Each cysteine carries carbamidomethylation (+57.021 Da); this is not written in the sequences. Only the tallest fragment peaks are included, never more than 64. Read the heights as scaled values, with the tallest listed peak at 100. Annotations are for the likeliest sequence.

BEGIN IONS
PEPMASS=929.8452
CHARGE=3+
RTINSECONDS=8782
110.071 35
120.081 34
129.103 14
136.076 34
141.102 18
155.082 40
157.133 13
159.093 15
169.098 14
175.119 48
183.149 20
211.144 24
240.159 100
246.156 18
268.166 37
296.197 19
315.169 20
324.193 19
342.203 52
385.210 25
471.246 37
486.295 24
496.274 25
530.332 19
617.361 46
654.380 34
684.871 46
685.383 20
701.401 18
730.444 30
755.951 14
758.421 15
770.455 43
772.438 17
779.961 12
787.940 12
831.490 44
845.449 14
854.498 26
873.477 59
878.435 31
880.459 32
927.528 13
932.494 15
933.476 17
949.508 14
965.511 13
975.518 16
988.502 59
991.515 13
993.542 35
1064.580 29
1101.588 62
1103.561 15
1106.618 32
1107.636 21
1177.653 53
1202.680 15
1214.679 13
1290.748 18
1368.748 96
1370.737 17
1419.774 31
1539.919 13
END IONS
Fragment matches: 175.119: y1, 701.401: y6, 772.438: y7, 873.477: y8, 988.502: y9, 1101.588: y10, 1214.679: y11, 1368.748: y13, 684.871: y13++, 342.203: b3, 880.459: b8, 993.542: b9, 1106.618: b10, 1177.653: b11, 1290.748: b12, 1419.774: b13, 324.193: b3-H2O, 975.518: b9-H2O, 949.508: b18-NH3++, 155.082: internal PG, 268.166: internal PGI, 315.169: internal NSL, 496.274: internal PGILD, 110.071: imm H
Best hit: LLDLSHNSLLALEPGILDTANVEALR, probability 99%
Calculated mass: 2786.5178 Da | Precursor mass error: -1.4 ppm | Cleavages seen: 14 of 25 | Taxon: Homo sapiens | Specificity: one end was not made by the enzyme

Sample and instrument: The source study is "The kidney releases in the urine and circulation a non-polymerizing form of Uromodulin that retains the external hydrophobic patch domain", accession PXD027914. Organism: Homo sapiens. The proteins underwent trypsin digestion. These are HCD spectra.